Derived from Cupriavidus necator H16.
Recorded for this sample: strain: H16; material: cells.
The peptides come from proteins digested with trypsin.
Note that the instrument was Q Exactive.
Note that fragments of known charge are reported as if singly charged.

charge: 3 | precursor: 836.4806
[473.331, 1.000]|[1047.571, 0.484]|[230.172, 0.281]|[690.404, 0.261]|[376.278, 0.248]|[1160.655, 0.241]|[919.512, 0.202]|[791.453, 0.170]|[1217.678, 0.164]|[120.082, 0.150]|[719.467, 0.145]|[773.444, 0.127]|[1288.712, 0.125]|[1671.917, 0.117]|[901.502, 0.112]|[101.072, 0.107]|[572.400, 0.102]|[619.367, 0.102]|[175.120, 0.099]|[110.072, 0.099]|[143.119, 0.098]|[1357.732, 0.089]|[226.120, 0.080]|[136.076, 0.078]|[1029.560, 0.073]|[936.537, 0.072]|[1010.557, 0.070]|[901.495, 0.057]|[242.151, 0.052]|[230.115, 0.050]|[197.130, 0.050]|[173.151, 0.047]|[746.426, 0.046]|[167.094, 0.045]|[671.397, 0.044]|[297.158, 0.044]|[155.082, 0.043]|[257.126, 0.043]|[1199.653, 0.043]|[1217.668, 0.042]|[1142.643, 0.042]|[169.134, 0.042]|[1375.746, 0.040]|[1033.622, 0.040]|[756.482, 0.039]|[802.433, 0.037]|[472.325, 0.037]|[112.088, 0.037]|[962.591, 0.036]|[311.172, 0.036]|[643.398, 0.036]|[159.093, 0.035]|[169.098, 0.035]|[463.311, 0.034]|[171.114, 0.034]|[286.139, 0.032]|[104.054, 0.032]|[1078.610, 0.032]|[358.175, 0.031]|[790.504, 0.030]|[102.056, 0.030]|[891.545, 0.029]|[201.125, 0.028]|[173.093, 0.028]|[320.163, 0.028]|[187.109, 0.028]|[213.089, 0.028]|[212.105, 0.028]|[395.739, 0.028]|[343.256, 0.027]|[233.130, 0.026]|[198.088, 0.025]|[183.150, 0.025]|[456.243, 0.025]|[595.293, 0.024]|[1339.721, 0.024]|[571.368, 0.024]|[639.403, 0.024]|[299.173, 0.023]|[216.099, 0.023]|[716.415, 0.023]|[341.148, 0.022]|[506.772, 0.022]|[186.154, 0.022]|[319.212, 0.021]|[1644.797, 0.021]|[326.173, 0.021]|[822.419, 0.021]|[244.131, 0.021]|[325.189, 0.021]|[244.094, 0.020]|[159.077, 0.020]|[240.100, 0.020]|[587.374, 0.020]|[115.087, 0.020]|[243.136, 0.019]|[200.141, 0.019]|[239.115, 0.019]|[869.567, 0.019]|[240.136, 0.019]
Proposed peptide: (tmt)-FELATQQLGASVAATAFVPK(tmt)
Confidence in the match: 99%
Modified residues: a TMT 6/10/11-plex tag on the N-terminus and a TMT 6/10/11-plex tag on K20; Elemental formula: C110[13C]8H189N25[15N]2O32; Theoretical neutral mass: 2506.4201 Da; Mass error: -0.1 ppm; Intensity explained: 72%; Bond coverage: 17 of 19; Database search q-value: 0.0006; Order not shown by the fragments: F1-L3
Peaks accounted for: [(376.278, "y1"), (473.331, "y2"), (572.400, "y3"), (719.467, "y4"), (790.504, "y5"), (891.545, "y6"), (962.591, "y7"), (1033.622, "y8"), (619.367, "b3"), (690.404, "b4"), (791.453, "b5"), (919.512, "b6"), (1047.571, "b7"), (1160.655, "b8"), (1217.668, "b9"), (1288.712, "b10"), (1375.746, "b11"), (936.537, "y17-NH3^2"), (773.444, "b5-H2O"), (901.495, "b6-H2O"), (1029.560, "b7-H2O"), (1142.643, "b8-H2O"), (1357.732, "b11-H2O"), (143.119, "LG-CO internal"), (155.082, "AT-H2O internal"), (159.077, "AS internal"), (169.098, "SV-H2O internal"), (169.134, "VP-CO internal"), (171.114, "LG internal"), (173.093, "AT internal"), (187.109, "SV internal"), (197.130, "VP internal"), (198.088, "GAS-H2O internal"), (212.105, "TQ-H2O internal"), (216.099, "GAS internal"), (226.120, "AAT-H2O internal"), (230.115, "TQ internal"), (242.151, "QL internal"), (243.136, "EL internal"), (244.131, "AAT internal"), (257.126, "QQ internal"), (299.173, "QLG internal"), (320.163, "TAF internal"), (358.175, "TQQ internal"), (101.072, "imm Q"), (102.056, "imm E"), (120.082, "imm F"), (230.172, "intact tag")]